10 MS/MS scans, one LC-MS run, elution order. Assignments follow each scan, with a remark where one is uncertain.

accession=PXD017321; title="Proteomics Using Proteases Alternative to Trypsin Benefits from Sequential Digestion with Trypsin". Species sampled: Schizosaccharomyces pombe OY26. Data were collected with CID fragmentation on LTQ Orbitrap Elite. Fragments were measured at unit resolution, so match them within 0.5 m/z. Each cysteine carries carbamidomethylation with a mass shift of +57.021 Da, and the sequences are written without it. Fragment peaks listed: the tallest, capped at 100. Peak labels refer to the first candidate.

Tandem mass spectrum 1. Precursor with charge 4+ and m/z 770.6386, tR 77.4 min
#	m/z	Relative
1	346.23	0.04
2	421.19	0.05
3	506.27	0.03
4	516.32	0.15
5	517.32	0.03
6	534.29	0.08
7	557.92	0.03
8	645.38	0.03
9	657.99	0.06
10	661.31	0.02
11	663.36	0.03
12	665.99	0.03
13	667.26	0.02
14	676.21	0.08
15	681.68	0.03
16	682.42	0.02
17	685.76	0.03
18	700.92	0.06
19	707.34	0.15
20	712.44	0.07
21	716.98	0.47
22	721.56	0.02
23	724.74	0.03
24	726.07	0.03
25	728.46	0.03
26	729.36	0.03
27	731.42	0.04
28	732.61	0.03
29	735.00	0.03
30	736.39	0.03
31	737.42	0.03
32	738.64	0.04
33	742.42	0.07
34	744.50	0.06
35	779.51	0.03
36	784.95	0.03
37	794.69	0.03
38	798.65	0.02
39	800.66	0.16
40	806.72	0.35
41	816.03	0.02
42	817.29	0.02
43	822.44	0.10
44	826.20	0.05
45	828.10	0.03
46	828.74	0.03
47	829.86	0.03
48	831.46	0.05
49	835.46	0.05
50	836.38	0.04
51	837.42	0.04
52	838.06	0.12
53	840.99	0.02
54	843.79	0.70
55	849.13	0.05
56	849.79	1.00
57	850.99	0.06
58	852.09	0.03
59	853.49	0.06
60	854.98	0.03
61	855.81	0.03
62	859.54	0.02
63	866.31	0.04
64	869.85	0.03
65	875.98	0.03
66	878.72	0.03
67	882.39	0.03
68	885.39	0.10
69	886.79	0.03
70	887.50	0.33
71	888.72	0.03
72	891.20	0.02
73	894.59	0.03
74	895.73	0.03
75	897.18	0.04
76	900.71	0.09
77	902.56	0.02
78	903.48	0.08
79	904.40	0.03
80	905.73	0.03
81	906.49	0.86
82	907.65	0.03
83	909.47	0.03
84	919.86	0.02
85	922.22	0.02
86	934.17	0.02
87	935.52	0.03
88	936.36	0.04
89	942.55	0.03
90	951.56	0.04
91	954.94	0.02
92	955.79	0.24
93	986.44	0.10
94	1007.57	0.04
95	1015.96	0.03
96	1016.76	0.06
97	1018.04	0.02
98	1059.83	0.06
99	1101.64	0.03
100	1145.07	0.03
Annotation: y5 = 516.32, y17(2+) = 885.39, y19(2+) +TT = 986.44, y23(3+) = 806.72, y24(3+) +E = 849.79, y25(3+) +I = 887.50, y26(3+) +G = 906.49, b4 = 421.19, b5 +I = 534.29, b6 +E = 663.36, y23-H2O(3+) or b15-H2O(2+) = 800.66, y5 isotope = 517.32
Rank 1: DTFGIEEGLM(+15.99)TTVHATTATQKTVDGPSKK (confident, 99%)
Backbone bonds with an ion: 7 of 28; Order not shown by the fragments: D1-F3, E7-M10, V13-D24, G25-K29

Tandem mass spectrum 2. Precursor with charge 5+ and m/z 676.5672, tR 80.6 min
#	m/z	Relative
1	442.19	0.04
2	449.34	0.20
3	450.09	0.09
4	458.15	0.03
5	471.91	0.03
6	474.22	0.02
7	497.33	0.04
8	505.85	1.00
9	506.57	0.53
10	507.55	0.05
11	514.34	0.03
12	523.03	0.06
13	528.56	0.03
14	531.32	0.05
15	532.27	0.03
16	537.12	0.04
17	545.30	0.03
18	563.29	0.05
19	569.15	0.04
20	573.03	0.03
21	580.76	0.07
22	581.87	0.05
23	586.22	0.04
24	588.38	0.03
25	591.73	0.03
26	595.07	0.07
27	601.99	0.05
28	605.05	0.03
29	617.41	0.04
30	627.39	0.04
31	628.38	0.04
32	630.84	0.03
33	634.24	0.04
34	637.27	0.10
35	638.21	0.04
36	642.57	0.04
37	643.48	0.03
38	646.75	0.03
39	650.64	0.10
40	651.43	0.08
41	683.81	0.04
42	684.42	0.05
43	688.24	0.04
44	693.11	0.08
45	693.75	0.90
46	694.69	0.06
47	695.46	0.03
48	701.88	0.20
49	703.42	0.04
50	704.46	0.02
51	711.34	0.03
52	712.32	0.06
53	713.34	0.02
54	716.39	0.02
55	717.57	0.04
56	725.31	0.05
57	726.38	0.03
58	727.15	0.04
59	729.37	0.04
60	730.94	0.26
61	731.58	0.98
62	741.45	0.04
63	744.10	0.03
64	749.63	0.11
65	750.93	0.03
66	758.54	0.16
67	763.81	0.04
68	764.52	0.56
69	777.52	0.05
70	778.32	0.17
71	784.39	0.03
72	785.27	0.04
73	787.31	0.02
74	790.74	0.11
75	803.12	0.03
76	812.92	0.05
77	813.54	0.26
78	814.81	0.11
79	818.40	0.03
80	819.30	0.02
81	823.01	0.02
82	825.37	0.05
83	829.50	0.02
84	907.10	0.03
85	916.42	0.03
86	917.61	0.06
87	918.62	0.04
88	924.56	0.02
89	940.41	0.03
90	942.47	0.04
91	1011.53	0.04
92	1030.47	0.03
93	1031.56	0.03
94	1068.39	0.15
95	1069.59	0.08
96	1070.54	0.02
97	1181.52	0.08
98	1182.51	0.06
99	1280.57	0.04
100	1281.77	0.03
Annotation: y4 = 442.19, y9(2+) = 505.85, y19(3+) = 693.75, y21(3+) +VI = 764.52, y22(3+) +F = 813.54, b9 = 942.47, b22(3+) = 790.74
Rank 1: DGVNSKKNVFVIGATNRPDQIDPALMRPGRL (fairly confident, 95%)
Backbone bonds with an ion: 5 of 30; Order not shown by the fragments: D1-V9, V11-I12, G13-D22, P23-R27, P28-L31

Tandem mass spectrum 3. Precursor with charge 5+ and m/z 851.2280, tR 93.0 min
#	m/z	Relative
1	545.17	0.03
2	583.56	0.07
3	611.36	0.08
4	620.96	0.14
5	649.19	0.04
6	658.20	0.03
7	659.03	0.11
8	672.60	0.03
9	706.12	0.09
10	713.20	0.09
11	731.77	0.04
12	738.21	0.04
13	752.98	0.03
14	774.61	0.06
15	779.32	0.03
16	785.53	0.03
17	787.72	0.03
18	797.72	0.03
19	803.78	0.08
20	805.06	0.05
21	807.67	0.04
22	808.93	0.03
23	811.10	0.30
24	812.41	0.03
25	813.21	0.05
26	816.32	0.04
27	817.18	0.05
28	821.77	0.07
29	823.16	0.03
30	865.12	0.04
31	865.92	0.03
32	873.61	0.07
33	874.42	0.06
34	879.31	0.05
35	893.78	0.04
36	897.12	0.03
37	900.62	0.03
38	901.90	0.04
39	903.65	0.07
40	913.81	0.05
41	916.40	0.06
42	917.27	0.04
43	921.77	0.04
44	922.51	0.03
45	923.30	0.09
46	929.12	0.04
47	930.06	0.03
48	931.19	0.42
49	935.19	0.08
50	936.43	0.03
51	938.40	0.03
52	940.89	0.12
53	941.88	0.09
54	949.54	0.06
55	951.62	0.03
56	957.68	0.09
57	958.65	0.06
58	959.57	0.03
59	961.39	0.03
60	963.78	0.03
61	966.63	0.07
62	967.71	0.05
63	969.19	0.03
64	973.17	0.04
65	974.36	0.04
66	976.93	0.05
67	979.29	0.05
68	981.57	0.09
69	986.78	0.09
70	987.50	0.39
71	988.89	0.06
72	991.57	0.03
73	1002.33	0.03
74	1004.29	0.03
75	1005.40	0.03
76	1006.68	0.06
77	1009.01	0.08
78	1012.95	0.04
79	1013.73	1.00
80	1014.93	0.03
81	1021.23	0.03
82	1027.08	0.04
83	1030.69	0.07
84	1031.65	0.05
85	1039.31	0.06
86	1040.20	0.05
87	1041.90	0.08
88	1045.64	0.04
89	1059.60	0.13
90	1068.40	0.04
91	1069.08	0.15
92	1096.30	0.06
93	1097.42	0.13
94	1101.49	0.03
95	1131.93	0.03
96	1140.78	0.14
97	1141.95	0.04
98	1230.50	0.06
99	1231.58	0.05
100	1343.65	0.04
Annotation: y18(2+) = 923.30, b20(2+) = 1097.42, b27(3+) = 940.89, b18(2+) or b10-NH3 = 987.50, y22(2+) or y32(3+) = 1140.78
Rank 1: DAVKSGKFGNLFRPDNIIYGQSGAGNIWAKGHYTEGAELA (fairly confident, 85%)
Backbone bonds with an ion: 3 of 39; Order not shown by the fragments: D1-G20, Q21-S22, G23-I27, W28-A40

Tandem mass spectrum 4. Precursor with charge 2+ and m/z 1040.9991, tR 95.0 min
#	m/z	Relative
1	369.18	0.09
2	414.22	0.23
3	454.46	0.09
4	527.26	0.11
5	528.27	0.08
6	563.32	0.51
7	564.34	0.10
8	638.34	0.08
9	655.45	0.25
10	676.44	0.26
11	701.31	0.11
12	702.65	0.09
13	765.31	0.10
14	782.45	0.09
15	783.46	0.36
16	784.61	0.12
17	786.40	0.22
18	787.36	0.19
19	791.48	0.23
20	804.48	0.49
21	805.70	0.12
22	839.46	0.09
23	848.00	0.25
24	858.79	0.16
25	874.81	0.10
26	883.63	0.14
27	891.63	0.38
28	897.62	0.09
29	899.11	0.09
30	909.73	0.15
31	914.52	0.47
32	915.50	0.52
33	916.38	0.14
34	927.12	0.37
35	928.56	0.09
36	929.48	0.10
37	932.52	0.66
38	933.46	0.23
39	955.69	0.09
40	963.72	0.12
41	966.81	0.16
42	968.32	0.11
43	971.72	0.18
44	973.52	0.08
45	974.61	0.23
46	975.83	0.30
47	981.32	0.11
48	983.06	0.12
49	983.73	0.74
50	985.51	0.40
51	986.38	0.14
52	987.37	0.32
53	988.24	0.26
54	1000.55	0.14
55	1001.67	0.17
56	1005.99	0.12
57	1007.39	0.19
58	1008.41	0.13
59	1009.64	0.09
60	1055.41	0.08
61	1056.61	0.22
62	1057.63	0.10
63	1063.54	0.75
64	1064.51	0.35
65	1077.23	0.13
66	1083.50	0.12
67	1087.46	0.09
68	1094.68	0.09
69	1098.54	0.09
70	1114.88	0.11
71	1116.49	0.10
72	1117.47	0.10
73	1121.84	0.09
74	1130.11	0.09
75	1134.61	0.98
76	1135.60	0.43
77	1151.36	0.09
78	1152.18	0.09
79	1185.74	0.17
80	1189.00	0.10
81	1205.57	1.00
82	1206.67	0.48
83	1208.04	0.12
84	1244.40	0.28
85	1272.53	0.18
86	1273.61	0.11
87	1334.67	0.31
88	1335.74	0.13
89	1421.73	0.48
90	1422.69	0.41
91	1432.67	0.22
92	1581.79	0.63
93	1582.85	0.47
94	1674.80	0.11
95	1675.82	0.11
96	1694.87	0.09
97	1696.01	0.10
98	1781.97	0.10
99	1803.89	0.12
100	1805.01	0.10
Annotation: y4 = 563.32, y5 +I = 676.44, y6 +Q = 804.48, y7 +Q = 932.52, y8 +M = 1063.54, y9 +A = 1134.61, y10 +A = 1205.57, y11 +E = 1334.67, y12 +S = 1421.73, y13 +C = 1581.79, y13(2+) = 791.48, y14 +L = 1694.87, y14(2+) = 848.00, y15 +S = 1781.97, y15(2+) = 891.63, y16(2+) +A = 927.12, y17(2+) +L = 983.73, b15 = 1674.80, b16 +E = 1803.89, y7-H2O = 914.52, y7-NH3 = 915.50, b4-H2O = 369.18, b9-H2O = 929.48, b10-H2O = 1000.55, y4 isotope = 564.34, y7-NH3 isotope = 916.38, y7 isotope = 933.46, y8 isotope = 1064.51, y9 isotope = 1135.60, y10 isotope = 1206.67, y11 isotope = 1335.74, y12 isotope = 1422.69, y13 isotope = 1582.85, b15 isotope = 1675.82, y14 isotope = 1696.01, b16 isotope = 1805.01
Rank 1: DLASLCSEAAMQQIREKM (confident, 99%)
Backbone bonds with an ion: 16 of 17; Order not shown by the fragments: K17-M18

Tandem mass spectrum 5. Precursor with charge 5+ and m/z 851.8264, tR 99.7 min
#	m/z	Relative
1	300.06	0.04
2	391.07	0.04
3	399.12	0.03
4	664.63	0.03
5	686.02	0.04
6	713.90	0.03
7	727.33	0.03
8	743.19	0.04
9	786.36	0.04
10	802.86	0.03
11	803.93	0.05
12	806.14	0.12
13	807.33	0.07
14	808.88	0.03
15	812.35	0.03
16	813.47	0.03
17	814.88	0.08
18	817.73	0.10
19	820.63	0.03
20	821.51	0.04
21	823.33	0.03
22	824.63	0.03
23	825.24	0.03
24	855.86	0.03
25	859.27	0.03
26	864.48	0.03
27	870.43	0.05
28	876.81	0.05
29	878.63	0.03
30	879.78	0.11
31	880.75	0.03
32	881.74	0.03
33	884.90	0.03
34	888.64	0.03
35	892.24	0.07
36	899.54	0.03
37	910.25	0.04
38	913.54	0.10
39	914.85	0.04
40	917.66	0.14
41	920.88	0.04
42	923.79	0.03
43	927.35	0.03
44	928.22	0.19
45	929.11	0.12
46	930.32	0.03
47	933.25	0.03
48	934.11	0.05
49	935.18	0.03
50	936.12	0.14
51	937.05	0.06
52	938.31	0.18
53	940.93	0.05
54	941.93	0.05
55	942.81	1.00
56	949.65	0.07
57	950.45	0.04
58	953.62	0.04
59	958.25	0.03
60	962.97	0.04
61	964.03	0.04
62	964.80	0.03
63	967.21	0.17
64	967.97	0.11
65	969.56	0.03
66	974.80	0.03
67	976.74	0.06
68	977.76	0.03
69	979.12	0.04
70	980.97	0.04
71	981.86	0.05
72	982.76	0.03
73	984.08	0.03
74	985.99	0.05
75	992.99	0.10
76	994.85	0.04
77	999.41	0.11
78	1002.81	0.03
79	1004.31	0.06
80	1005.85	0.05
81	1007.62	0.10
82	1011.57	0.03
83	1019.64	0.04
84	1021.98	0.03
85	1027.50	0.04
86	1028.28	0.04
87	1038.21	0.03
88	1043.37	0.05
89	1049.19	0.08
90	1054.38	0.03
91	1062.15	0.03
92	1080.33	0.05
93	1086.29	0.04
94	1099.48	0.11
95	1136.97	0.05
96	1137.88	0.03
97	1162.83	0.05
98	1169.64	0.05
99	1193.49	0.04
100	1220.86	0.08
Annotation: y15(2+) = 879.78, y16(2+) +L = 936.12, y17(2+) +L = 992.99, y18(2+) +I = 1049.19, b3 +DDC = 391.07
Rank 1: DDCVGPEVEKACKEAKGGEVILLENLRFHIEEEGSAKV (fairly confident, 90%)
Backbone bonds with an ion: 5 of 37; Order not shown by the fragments: D1-C3, V4-V20, E24-V38

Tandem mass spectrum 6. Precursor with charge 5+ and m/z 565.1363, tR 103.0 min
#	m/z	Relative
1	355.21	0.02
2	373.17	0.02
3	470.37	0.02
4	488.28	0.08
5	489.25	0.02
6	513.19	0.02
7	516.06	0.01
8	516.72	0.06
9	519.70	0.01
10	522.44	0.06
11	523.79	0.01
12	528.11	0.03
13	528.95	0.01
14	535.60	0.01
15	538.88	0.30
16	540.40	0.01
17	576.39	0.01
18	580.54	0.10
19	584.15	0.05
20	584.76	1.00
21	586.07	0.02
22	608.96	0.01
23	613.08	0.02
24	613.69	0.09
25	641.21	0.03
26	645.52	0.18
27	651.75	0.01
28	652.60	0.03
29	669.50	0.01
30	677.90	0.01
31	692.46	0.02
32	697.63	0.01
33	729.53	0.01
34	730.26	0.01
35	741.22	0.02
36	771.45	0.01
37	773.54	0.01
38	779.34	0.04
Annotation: b4 = 488.28, b14(3+) = 538.88, b4 isotope = 489.25
Rank 1: DEKDPKRLFEGNAIIRRLVRLGIL (fairly confident, 90%)
Backbone bonds with an ion: 2 of 23; Order not shown by the fragments: D1-D4, P5-I14, I15-L24

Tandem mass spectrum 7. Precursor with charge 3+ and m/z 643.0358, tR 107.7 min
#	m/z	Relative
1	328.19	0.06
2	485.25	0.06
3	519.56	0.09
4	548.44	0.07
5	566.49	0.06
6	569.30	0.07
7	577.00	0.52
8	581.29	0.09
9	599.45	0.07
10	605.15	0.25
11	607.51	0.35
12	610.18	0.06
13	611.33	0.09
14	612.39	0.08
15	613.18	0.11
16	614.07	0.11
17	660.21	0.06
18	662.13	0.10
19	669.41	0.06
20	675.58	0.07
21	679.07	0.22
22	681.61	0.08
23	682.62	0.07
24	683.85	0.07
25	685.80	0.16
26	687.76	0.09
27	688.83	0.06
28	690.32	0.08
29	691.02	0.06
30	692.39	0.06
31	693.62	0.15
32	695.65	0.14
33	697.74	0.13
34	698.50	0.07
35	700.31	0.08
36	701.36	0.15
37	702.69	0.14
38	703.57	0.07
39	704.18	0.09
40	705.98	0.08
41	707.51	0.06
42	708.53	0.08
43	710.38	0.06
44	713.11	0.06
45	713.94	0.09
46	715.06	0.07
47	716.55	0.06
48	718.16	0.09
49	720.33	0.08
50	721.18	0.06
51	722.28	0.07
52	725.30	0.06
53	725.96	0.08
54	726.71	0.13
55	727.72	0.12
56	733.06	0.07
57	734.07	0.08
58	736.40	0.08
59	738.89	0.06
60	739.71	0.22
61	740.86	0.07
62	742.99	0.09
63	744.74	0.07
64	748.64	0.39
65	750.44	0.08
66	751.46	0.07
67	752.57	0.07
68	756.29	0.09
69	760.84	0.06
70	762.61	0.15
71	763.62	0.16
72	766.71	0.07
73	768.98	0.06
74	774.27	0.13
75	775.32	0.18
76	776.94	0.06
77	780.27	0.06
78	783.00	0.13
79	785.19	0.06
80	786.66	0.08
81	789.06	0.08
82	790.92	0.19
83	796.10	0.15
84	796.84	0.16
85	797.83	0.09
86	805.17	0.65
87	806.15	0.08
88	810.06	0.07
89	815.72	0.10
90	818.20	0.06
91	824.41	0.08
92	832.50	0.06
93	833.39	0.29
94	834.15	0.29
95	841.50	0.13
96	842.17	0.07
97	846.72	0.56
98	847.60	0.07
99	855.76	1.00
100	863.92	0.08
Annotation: y7 = 775.32, b6 = 669.41, b9(2+) +RVL = 519.56, b10(2+) +D = 577.00, b13(2+) +ELT = 748.64, b14(2+) +L = 805.17, b15(2+) +T = 855.76, b15-H2O(2+) = 846.72
Rank 1: DINGLRRVLDELTLTKA (tentative, 45%)

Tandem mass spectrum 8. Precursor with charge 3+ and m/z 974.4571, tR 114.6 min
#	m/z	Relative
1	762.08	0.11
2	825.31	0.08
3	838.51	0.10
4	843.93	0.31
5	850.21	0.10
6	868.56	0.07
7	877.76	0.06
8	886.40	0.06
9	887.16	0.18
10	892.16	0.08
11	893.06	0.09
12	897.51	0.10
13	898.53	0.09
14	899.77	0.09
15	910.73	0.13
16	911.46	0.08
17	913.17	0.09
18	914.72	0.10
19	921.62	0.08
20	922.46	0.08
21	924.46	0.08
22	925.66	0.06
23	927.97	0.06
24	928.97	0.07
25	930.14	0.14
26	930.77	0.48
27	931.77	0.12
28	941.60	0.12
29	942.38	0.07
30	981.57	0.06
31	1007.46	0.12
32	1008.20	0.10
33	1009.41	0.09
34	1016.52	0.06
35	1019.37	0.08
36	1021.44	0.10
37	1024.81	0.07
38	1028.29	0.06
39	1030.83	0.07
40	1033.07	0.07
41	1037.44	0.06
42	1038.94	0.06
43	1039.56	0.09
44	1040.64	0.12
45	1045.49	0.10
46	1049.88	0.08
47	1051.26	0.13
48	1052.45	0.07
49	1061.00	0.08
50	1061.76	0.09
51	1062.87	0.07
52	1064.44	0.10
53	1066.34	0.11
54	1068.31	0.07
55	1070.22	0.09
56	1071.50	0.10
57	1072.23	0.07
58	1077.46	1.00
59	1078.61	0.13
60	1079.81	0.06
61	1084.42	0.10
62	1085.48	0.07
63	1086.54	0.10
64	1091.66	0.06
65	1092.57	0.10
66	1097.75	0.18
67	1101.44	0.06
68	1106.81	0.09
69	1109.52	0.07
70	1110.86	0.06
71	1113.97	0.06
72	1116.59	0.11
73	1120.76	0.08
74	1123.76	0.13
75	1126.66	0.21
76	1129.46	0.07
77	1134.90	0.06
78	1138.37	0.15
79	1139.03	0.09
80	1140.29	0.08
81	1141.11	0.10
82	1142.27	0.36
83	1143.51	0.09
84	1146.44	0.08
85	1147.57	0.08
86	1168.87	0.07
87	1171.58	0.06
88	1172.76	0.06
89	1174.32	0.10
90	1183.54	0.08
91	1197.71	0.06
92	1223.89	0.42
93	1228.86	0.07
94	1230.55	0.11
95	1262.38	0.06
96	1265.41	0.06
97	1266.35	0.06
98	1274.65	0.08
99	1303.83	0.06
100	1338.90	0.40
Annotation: y15(2+) = 887.16, y16(2+) +A = 922.46, b16(2+) = 913.17, b19(2+) +ICN = 1106.81, b20(2+) +A = 1142.27, b21(2+) +Y = 1223.89, b23(2+) +TE = 1338.90, b24(3+) +L = 930.77
Rank 1: DAGLCERFEAFVATKEICNAYTELN (tentative, 40%)

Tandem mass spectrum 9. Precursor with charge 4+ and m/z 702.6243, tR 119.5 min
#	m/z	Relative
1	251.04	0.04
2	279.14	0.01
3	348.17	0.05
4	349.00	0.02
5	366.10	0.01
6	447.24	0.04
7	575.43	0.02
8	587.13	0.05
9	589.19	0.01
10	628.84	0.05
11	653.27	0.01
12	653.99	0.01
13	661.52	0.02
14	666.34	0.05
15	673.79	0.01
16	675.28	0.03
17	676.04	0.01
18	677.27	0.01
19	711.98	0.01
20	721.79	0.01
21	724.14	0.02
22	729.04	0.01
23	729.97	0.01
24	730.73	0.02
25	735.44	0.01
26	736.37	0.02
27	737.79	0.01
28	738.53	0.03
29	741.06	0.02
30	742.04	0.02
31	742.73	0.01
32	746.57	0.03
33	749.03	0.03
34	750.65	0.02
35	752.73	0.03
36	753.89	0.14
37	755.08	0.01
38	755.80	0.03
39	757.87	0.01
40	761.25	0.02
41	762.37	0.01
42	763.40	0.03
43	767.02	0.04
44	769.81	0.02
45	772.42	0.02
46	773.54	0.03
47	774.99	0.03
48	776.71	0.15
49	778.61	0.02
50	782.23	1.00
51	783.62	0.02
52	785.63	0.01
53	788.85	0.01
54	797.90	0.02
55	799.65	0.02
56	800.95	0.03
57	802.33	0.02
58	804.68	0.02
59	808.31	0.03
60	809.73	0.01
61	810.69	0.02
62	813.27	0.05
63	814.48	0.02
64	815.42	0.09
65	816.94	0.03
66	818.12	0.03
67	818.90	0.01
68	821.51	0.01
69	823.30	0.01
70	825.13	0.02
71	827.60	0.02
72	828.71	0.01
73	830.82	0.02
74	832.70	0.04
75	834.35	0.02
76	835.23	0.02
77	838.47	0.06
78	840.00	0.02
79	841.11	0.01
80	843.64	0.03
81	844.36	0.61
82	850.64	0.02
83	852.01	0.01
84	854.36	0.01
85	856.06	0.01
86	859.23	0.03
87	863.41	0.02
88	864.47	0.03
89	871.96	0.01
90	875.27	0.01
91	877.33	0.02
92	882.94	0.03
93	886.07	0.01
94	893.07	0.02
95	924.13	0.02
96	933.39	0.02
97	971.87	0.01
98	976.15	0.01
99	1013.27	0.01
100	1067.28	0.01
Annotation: y20(3+) = 782.23, b3-H2O = 348.17, b4-H2O = 447.24, a2 = 251.04
Rank 1: DYSVPLVTNVKCAKLMIEAICRNL (leaning, 65%)

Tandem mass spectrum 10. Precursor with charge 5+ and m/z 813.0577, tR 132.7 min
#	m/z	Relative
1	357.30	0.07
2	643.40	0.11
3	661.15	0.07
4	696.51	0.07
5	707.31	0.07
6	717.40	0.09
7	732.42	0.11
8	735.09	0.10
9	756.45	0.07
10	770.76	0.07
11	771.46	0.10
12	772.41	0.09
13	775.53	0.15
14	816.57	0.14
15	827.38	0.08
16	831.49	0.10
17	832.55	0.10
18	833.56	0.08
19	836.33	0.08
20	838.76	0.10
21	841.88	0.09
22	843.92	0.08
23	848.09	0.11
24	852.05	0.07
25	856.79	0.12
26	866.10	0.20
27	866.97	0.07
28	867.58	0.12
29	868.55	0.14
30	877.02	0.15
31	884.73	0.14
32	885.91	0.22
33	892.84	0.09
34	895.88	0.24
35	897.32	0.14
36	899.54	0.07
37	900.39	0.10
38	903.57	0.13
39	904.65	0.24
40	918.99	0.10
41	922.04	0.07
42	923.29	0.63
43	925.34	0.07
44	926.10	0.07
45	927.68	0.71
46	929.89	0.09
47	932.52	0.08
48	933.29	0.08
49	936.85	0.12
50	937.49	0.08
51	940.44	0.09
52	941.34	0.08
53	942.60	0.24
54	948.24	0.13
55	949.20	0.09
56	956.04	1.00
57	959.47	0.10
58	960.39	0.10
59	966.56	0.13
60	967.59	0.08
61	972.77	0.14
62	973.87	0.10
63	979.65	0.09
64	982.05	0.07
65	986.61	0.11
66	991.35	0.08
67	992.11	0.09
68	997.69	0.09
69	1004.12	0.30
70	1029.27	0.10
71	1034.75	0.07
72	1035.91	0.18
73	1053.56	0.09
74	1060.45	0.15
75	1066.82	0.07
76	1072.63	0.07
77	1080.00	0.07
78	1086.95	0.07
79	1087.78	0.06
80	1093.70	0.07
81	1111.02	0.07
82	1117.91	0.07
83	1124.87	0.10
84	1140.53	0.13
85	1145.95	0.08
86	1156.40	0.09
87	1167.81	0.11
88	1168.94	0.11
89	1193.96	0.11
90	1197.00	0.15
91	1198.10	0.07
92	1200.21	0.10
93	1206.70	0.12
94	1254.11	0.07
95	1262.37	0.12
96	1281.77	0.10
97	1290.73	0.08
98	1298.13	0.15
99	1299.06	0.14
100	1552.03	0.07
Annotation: y7 = 732.42, y8 +V = 831.49, y9 +K = 959.47, y10 +L = 1072.63, y12(2+) +TF = 661.15, y18(2+) = 972.77, y19(2+) +I = 1029.27, y23(3+) = 852.05, y25(3+) +KV = 927.68, y30(3+) = 1117.91, b3 +DKI = 357.30, b8 = 940.44, b9 +L = 1053.56, b11 +LD = 1281.77, b21(2+) = 1197.00, b22(2+) +M = 1262.37, b23(2+) +A = 1298.13, b27(2+) = 1552.03
Rank 1: DKIQLIDNLLDKVNRLIICGGMAFTFLKVLNGMKIG (confident, 99%)
Backbone bonds with an ion: 16 of 35; Order not shown by the fragments: D1-I3, Q4-I6, D7-N8, L10-D11, K12-V13, N14-I17, C19-G21, T25-F26, L30-G36